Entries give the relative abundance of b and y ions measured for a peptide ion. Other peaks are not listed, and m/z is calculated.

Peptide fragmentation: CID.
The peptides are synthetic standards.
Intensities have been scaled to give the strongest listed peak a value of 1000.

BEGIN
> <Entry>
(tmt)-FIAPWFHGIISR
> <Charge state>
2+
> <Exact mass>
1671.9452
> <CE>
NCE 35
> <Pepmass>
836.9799
#m/z,I,Annotation
375.235,30,y3
377.239,500,b1
488.319,20,y4
490.323,560,b2
508.277,20,y8^2
545.341,100,y5
556.804,40,y9^2
561.360,640,b3
564.813,40,b7^2
592.322,20,y10^2
593.324,360,b8^2
648.864,30,y11^2
649.866,190,b9^2
658.413,40,b4
682.399,120,y6
706.408,150,b10^2
749.924,30,b11^2
829.468,110,y7
844.492,60,b5
991.560,150,b6
1015.547,50,y8
1112.600,1000,y9
1128.619,70,b7
1183.637,540,y10
1185.641,130,b8
1296.721,290,y11
1298.725,130,b9
1411.809,20,b10
1498.841,20,b11
END

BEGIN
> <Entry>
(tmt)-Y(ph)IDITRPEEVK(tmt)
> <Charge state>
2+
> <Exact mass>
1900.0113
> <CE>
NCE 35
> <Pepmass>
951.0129
#m/z,I,Annotation
376.276,490,y1
473.200,130,b1
475.344,190,y2
493.795,20,y6^2
544.319,10,y7^2
584.802,10,b7^2
586.284,150,b2
600.861,130,y8^2
604.387,240,y3
649.323,20,b8^2
658.375,50,y9^2
701.311,980,b3
713.844,30,b9^2
714.917,50,y10^2
733.429,20,y4
763.379,30,b10^2
814.395,140,b4
830.482,700,y5
915.443,60,b5
986.583,200,y6
1071.544,340,b6
1087.631,160,y7
1168.596,20,b7
1200.715,1000,y8
1297.639,220,b8
1315.742,140,y9
1426.682,160,b9
1428.826,110,y10
1525.750,350,b10
END

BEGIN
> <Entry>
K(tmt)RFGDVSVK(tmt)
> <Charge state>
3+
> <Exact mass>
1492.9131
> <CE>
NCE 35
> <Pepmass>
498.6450
#m/z,I,Annotation
188.642,10,y1^2
257.687,40,b2^2
331.226,20,y4^2
359.732,30,b4^2
376.276,280,y1
388.739,20,y5^2
417.245,1000,b5^2
466.779,140,b6^2
475.344,170,y2
490.784,190,y7^2
510.295,30,b7^2
514.366,10,b2
559.830,70,b8^2
562.376,190,y3
568.835,120,y8^2
661.445,560,y4
776.472,20,y5
833.493,30,y6
980.561,20,y7
END

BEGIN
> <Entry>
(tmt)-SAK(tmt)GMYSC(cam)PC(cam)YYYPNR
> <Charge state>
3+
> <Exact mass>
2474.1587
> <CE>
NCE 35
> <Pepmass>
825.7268
#m/z,I,Annotation
289.162,57,y2
317.202,57,b1
373.252,92,b3^2
386.215,230,y3
388.239,57,b2
401.763,115,b4^2
467.283,356,b5^2
518.221,23,y7^2
548.815,264,b6^2
549.278,414,y4
566.748,149,y8^2
592.331,356,b7^2
646.763,46,y9^2
672.346,759,b8^2
690.279,34,y10^2
712.341,368,y5
720.873,57,b9^2
745.497,69,b3
771.811,92,y11^2
800.888,540,b10^2
802.519,103,b4
837.331,103,y12^2
865.842,23,y13^2
875.405,299,y6
882.420,621,b11^2
933.559,103,b5
963.951,885,b12^2
1035.435,172,y7
1044.471,195,y14^2
1045.483,494,b13^2
1079.989,207,y15^2
1094.009,391,b14^2
1096.623,103,b6
1132.488,1000,y8
1151.031,287,b15^2
1183.655,103,b7
1292.519,195,y9
1343.685,126,b8
1379.551,207,y10
1542.614,92,y11
1673.655,11,y12
1730.676,46,y13
1763.832,11,b11
END

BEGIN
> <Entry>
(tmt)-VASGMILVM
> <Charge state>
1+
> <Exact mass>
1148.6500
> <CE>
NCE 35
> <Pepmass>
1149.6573
#m/z,I,Annotation
400.276,30,b2
487.308,30,b3
544.329,70,b4
675.370,270,b5
788.454,470,b6
901.538,800,b7
1000.606,1000,b8
END

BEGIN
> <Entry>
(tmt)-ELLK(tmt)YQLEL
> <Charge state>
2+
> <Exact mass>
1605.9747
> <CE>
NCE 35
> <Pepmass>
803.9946
#m/z,I,Annotation
359.213,70,b1
471.823,70,b4^2
472.297,130,b2
553.355,80,b5^2
585.381,60,b3
617.384,700,b6^2
665.350,20,y5
673.926,350,b7^2
738.447,1000,b8^2
942.639,60,b4
1022.608,80,y6
1105.702,30,b5
1135.692,60,y7
1233.761,20,b6
1248.776,60,y8
END

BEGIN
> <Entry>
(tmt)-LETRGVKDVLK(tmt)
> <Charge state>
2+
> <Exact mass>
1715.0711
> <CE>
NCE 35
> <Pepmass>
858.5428
#m/z,I,Annotation
343.254,260,b1
376.276,840,y1
472.297,470,b2
489.360,370,y2
572.374,40,y8^2
573.345,300,b3
588.428,1000,y3
614.367,30,b9^2
622.898,40,y9^2
670.909,180,b10^2
687.419,180,y10^2
703.455,330,y4
729.446,30,b4
786.467,30,b5
831.550,60,y5
885.536,30,b6
930.619,30,y6
1013.630,110,b7
1128.657,450,b8
1143.741,150,y8
1227.726,180,b9
1244.789,180,y9
1340.810,240,b10
1373.831,180,y10
END